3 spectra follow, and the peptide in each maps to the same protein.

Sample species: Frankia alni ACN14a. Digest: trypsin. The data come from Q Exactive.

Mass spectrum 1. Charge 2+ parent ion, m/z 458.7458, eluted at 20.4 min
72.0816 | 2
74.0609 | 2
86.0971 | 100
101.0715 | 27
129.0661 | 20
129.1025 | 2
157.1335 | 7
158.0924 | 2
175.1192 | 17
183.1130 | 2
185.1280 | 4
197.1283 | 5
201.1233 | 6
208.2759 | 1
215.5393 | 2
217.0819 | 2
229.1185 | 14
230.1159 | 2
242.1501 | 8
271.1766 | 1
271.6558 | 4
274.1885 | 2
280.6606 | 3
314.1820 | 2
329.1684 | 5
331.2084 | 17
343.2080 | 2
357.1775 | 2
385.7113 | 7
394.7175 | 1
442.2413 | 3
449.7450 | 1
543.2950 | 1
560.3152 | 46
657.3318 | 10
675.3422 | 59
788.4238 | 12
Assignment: GALDTQGVR (confidence 0.99)
Labelled peaks: Imm-V 72.0816, Imm-T 74.0609, Imm-L/I 86.0971, a2 101.0715, b2 129.0661, internal AL-CO 157.1335, y1-NH3 158.0924, y1 175.1192, internal AL 185.1280, internal LD-CO 201.1233, internal DT 217.0819, internal LD 229.1185, internal TQ 230.1159, b3 242.1501, y5-H2O++ 271.6558, y2 274.1885, y5++ 280.6606, y3-NH3 314.1820, y6-H2O++ 329.1684, y3 331.2084, b4 357.1775, y7-H2O++ 385.7113, y7++ 394.7175, y4-NH3 442.2413, p-H2O++ 449.7450, y5 560.3152, y6-H2O 657.3318, y6 675.3422, y7 788.4238

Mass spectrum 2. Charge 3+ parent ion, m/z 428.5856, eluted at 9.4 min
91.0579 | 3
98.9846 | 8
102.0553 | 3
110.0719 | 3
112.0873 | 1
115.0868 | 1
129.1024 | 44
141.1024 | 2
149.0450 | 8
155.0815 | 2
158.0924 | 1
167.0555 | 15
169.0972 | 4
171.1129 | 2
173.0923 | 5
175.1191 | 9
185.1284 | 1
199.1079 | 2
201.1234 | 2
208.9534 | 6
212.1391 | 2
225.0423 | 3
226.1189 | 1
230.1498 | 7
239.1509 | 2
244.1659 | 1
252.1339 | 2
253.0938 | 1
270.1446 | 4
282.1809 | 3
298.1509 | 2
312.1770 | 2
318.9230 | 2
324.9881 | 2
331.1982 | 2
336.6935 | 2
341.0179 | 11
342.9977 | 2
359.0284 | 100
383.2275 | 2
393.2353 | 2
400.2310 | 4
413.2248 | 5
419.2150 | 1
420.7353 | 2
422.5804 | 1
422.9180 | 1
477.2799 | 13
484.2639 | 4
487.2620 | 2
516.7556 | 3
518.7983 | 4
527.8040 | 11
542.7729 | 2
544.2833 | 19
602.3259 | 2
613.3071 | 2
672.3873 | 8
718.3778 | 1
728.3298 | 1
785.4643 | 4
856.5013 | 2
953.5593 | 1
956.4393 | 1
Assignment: TKTPALKGSPQR (confidence 0.99)
Labelled peaks: Imm-R-NH3 112.0873, y1-NH3 158.0924, y1 175.1191, b2-H2O 212.1391, b2 230.1498, internal TPA-H2O 252.1339, internal TPA 270.1446, internal PAL 282.1809, b3 331.1982, y6++ 336.6935, internal TPAL 383.2275, y7++ 393.2353, y3 400.2310, p-H2O+++ 422.5804, p-H2O+++ isotope 422.9180, y9++ 477.2799, y4 487.2620, y10-H2O++ 518.7983, y10++ 527.8040, y5 544.2833, y7 785.4643, y8 856.5013, y9 953.5593

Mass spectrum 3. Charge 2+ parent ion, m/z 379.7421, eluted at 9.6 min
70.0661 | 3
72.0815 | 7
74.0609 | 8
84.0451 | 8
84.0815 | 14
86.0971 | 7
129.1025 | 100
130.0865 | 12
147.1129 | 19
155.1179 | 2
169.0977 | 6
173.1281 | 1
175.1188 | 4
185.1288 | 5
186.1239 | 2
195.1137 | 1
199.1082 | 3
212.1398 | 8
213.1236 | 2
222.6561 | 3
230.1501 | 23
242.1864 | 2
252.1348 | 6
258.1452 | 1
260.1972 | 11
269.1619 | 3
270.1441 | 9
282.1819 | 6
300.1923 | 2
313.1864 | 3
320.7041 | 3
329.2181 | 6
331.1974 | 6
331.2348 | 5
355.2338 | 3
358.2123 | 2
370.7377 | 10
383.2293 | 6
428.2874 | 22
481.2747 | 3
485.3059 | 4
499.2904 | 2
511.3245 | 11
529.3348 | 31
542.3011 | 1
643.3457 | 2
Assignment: TKTPALK (confidence 0.99)
Labelled peaks: Imm-P 70.0661, a1 74.0609, Imm-K-NH3 84.0815, Imm-L/I 86.0971, y1-H2O 129.1025, y1-NH3 130.0865, y1 147.1129, internal PA 169.0977, internal AL 185.1288, internal TP 199.1082, b2-H2O 212.1398, b2-NH3 213.1236, b2 230.1501, y2-H2O 242.1864, internal TPA-H2O 252.1348, y2 260.1972, internal TPA 270.1441, internal PAL 282.1819, b3-H2O 313.1864, y6-NH3++ 320.7041, y6++ 329.2181, b3 331.1974, y3 331.2348, p-H2O++ 370.7377, internal TPAL 383.2293, y4 428.2874, b5-H2O 481.2747, b5 499.2904, y5-H2O 511.3245, y5 529.3348

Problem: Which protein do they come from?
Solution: Small ribosomal subunit protein uS12 (rpsL, Q0RRS6).

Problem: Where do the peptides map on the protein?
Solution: TKTPALK (19-25), TKTPALKGSPQR (19-30), GALDTQGVR (100-108).

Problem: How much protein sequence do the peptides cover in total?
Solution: 21 of 124 amino acid residues (17%).